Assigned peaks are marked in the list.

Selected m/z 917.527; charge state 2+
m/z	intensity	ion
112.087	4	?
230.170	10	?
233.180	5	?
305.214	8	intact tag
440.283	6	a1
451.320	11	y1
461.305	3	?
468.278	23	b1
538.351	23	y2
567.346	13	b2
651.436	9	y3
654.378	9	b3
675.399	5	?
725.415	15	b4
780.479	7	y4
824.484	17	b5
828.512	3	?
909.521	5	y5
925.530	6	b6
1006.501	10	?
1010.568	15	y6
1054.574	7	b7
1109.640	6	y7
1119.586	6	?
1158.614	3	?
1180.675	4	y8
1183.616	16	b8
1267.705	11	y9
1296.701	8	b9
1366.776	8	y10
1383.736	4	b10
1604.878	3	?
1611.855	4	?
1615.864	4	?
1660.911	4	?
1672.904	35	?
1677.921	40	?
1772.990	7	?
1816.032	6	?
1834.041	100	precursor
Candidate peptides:
1. [+304.2071]-YVSAVTEEISK[+304.2071] (confidence 99%)
Modifications: a TMTpro tag on the N-terminus and a TMTpro tag on K11
Chemical formula: C70[13C]14H138N14[15N]4O26
Monoisotopic mass: 1833.0381 Da
Share of listed intensity explained: 68%
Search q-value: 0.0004
Residues whose order the peaks leave open: none

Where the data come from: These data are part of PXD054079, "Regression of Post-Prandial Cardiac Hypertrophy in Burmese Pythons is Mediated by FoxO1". The sample comes from Python bivittatus. The proteins were cleaved with trypsin. Tandem mass spectra were obtained on Q Exactive HF-X. Fragments with a clear isotope pattern were recalculated as singly charged ions.